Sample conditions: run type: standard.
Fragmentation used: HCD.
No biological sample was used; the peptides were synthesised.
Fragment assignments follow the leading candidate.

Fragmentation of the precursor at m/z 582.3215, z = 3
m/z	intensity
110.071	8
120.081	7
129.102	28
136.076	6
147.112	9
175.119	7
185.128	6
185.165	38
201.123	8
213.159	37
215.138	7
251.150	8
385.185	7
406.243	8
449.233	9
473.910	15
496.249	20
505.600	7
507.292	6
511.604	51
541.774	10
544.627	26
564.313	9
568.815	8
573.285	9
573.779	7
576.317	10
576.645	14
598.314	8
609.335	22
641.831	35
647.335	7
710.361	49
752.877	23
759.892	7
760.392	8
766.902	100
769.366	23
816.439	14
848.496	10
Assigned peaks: 175.119 -> y(1)+ +R; 496.249 -> y(4)+ +SFS; 609.335 -> y(5)+ +L; 769.366 -> y(6)+ +C[+57.0215]; 385.185 -> y(6)++; 449.233 -> y(7)++ +K; 541.774 -> y(9)++ +GQ; 598.314 -> y(10)++ +L; 641.831 -> y(11)++ +S; 710.361 -> y(12)++ +H; 473.910 -> y(12)+++; 766.902 -> y(13)++ +L; 511.604 -> y(13)+++; 816.439 -> y(14)++ +V; 544.627 -> y(14)+++; 213.159 -> b(2)+ +IV; 848.496 -> b(8)+; 568.815 -> b(10)++ +KC[+57.0215]; 185.165 -> a(2)+; 576.317 -> precursor-H2O+++; 576.645 -> precursor-NH3+++; 201.123 -> int. SL; 251.150 -> int. LH; 110.071 -> H immonium; 120.081 -> F immonium
Top hit: IVLHSLGQKC[+57.0215]LSFSR (prob. 99%)
Modifications: carbamidomethylation on C10
Theoretical neutral mass: 1743.9454 Da
Explained intensity: 79%
Cleavages seen: 11 of 14
Precursor neutral mass: 1743.943 Da